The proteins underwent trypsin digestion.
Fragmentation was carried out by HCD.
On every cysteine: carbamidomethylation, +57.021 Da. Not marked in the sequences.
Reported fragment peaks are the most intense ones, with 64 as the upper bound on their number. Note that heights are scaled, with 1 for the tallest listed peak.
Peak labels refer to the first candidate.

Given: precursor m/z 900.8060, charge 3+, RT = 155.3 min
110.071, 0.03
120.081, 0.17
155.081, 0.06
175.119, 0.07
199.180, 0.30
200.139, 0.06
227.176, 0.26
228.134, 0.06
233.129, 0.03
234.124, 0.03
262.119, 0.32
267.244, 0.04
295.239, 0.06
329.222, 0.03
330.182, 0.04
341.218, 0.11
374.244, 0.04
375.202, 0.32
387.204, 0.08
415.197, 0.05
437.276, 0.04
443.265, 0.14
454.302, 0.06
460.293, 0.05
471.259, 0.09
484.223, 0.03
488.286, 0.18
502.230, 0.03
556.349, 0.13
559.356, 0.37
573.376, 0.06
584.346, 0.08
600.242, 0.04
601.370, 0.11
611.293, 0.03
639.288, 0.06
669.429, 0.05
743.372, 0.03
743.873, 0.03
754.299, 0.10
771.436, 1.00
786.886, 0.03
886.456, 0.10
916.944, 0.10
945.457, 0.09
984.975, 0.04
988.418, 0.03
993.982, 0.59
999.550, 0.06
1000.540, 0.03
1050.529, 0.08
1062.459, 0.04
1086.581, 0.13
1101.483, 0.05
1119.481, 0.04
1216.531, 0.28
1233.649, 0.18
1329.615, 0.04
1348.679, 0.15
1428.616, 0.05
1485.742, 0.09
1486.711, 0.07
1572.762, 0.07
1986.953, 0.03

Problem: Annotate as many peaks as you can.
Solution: 110.071 is immonium H, 120.081 is immonium F, 155.081 is int PG, 175.119 is y1, 199.180 is a2, 200.139 is int NL-CO, 227.176 is b2, 228.134 is int NL, 234.124 is int FN-CO, 262.119 is int FN, 341.218 is int NLL, 374.244 is b3, 375.202 is int LFN, 415.197 is int PGPY, 460.293 is a4, 471.259 is b4-NH3, 488.286 is b4, 502.230 is int PGPYS, 559.356 is y5, 573.376 is a5, 584.346 is b5-NH3, 600.242 is int PYSHN[Deamidated], 601.370 is b5, 639.288 is int PGPYSH, 743.372 is y13++, 743.873 is y13++ 13C, 771.436 is y7, 786.886 is y14++, 886.456 is y8, 916.944 is y16++, 945.457 is y17++, 984.975 is y18-H2O++, 993.982 is y18++, 999.550 is y9, 1050.529 is y19++, 1086.581 is y10, 1233.649 is y11, 1348.679 is y12, 1485.742 is y13, 1572.762 is y14, 1986.953 is y18

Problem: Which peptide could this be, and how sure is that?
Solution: {"LLFNLLPGPYSHN[Deamidated]FSLDPDTGLLR": 0.99}

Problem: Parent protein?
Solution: Cadherin-related family member 2 (CDHR2, Q9BYE9), residues 620 to 643.

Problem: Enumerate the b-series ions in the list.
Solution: b2, b3, b4 and b5.